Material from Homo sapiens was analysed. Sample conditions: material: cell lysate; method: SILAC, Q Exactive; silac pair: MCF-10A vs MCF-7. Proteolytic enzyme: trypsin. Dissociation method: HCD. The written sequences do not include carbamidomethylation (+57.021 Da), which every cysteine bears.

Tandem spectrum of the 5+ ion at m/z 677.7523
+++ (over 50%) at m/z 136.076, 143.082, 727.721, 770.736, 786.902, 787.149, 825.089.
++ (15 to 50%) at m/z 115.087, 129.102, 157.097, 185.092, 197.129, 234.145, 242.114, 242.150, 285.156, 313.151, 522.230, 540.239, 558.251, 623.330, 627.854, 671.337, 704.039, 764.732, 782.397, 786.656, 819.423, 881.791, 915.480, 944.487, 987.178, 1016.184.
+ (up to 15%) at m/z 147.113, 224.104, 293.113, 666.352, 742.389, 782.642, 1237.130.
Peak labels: y1 147.113 | y2 234.145 | y11++ 627.854 | y13++ 742.389 | y16+++ 623.330 | y17+++ 666.352 | y18+++ 704.039 | y19+++ 727.721 | y20+++ 770.736 | y21++ 1237.130 | y21+++ 825.089 | y23+++ 881.791 | y24+++ 915.480 | y25+++ 944.487 | y27+++ 987.178 | y28+++ 1016.184 | b2 143.082 | b3 242.150 | y1-H2O 129.102 | a2 115.087 | internal-GV 157.097 | internal-PS 185.092 | internal-VP 197.129 | internal-PSG-H2O 224.104 | internal-PSG 242.114 | internal-YE 293.113 | internal-PSGA 313.151 | imm. Y 136.076
Putative peptide: AAVPSGASTGIYEALELRDNDKTRYMGKGVSK 99%
Modifications: none
Chemical formula: C145H238N42O49S
Calculated mass: 3383.7144 Da
Precursor mass error: +3.2 ppm
Intensity explained: 74%
Source protein: Alpha-enolase (ENO1, P06733)
Measured neutral mass: 3383.725 Da